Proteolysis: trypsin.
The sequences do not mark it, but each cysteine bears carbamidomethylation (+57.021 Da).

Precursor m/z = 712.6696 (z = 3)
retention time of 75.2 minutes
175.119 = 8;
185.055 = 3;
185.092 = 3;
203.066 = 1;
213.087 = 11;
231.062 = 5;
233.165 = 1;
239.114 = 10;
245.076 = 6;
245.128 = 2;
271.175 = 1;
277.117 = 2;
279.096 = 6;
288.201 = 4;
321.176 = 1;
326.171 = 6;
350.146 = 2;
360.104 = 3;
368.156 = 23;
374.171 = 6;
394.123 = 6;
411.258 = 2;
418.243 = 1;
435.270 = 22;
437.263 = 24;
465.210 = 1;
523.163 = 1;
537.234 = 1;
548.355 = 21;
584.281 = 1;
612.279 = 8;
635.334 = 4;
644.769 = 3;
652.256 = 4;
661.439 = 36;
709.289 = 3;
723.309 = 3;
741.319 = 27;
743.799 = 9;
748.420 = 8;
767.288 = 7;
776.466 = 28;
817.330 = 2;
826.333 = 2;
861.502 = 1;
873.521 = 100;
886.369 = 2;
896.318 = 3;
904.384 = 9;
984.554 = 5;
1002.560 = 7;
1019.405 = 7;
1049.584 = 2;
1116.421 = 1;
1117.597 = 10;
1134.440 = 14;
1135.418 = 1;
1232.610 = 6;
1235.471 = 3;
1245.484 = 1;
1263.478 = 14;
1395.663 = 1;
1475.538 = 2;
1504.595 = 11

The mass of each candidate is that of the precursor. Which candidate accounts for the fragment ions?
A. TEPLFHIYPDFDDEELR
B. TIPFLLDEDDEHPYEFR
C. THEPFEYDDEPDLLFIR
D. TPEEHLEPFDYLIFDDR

C
b and y ions matched to peaks: 2 for A, 1 for B, 20 for C and 1 for D.

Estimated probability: 0.99
Labelled peaks: 175.119 -> y1; 288.201 -> y2; 435.270 -> y3; 548.355 -> y4; 661.439 -> y5; 776.466 -> y6; 873.521 -> y7; 437.263 -> y7++; 1002.560 -> y8; 1117.597 -> y9; 1232.610 -> y10; 239.114 -> b2; 368.156 -> b3; 465.210 -> b4; 612.279 -> b5; 741.319 -> b6; 904.384 -> b7; 1019.405 -> b8; 1134.440 -> b9; 1263.478 -> b10; 271.175 -> y2-NH3; 418.243 -> y3-NH3; 984.554 -> y8-H2O; 350.146 -> b3-H2O; 723.309 -> b6-H2O; 886.369 -> b7-H2O; 1116.421 -> b9-H2O; 584.281 -> a5; 185.092 -> PD-CO internal; 203.066 -> DD-CO internal; 213.087 -> PD internal; 231.062 -> DD internal; 245.076 -> DE internal; 245.128 -> PF internal; 277.117 -> FE internal; 279.096 -> YD internal; 326.171 -> PDL internal; 360.104 -> DDE internal; 374.171 -> EPF internal; 394.123 -> YDD internal; 523.163 -> EYDD internal; 537.234 -> PFEY internal; 652.256 -> PFEYD internal; 767.288 -> PFEYDD internal
Further peaks fit a co-eluting peptide: GAANHAANHAEEDESFFSTILNSLSSK, 4+, precursor 712.59. Ions: 321.176 -> y3; 635.334 -> y6; 748.420 -> y7; 861.502 -> y8; 1049.584 -> y10; 1504.595 -> b15